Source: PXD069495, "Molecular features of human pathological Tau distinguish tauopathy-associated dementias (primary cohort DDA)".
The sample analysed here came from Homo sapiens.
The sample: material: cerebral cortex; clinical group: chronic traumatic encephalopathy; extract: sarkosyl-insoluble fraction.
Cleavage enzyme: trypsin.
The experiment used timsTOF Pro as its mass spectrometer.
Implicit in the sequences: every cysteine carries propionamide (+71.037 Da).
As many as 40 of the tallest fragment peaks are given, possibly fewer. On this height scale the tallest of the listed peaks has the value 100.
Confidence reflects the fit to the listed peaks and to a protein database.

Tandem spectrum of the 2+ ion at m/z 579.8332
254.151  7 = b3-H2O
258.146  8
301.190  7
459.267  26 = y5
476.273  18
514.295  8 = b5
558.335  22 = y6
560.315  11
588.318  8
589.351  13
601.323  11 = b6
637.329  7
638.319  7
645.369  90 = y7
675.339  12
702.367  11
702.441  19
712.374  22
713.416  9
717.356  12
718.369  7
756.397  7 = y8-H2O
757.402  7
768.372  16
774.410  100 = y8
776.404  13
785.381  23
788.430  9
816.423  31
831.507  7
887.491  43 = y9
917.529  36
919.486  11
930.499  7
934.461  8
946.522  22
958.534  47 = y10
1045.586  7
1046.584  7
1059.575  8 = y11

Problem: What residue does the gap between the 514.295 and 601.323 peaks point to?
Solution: The interval measures 87.028 and matches serine (S), residue mass 87.032.

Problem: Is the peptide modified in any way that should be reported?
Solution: No, none.

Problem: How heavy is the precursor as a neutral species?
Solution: Mass (neutral) 1157.652 Da, computed as (m/z − 1.00728) × 2.

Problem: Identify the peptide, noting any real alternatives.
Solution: VTALESVVAGGR
Probability correct: 99%

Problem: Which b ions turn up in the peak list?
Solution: b5 and b6.